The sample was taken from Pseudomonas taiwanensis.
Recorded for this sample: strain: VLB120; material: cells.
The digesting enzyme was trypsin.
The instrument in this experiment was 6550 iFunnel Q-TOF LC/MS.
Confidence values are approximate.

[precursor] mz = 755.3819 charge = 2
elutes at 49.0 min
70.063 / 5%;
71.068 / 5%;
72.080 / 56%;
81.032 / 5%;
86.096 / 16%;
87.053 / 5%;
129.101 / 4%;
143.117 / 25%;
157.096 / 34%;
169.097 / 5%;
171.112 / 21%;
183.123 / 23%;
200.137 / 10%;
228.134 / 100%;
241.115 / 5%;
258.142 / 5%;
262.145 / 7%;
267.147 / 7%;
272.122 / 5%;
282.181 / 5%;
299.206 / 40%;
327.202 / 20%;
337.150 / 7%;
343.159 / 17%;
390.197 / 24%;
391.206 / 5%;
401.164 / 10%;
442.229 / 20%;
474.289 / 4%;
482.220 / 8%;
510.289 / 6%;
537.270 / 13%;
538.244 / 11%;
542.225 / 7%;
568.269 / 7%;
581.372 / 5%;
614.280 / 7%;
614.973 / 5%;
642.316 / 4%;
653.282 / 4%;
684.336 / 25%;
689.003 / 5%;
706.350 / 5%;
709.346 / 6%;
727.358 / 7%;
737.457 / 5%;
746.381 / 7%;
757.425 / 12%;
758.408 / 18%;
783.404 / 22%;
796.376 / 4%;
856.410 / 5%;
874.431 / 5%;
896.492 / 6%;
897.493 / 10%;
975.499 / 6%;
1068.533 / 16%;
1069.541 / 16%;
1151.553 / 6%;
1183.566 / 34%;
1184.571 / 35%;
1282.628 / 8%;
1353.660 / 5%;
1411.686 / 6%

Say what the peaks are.
y2 262.145
y4 390.197
y5 537.270
y6 684.336
y7 783.404
y8 896.492
y10 1068.533
y11 1183.566
y12 1282.628
y13 1353.660
b2 157.096
b3 228.134
b4 327.202
b5 442.229
b7 614.280
b8 727.358
b8-H2O 709.346
a2 129.101
a3 200.137
a4 299.206
precursor-H2O++ 746.381
internal AV-CO 143.117
internal AV 171.112
internal VDG 272.122
internal GAVD 343.159
internal DGDI 401.164
V immonium 72.080
L/I immonium 86.096
y10 isotope 1069.541
y11 isotope 1184.571

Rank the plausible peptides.
VGAVDGDIVFFGADK, probability 0.99

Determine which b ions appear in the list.
b2, b3, b4, b5, b7 and b8.

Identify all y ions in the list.
y2, y4, y5, y6, y7, y8, y10, y11, y12 and y13.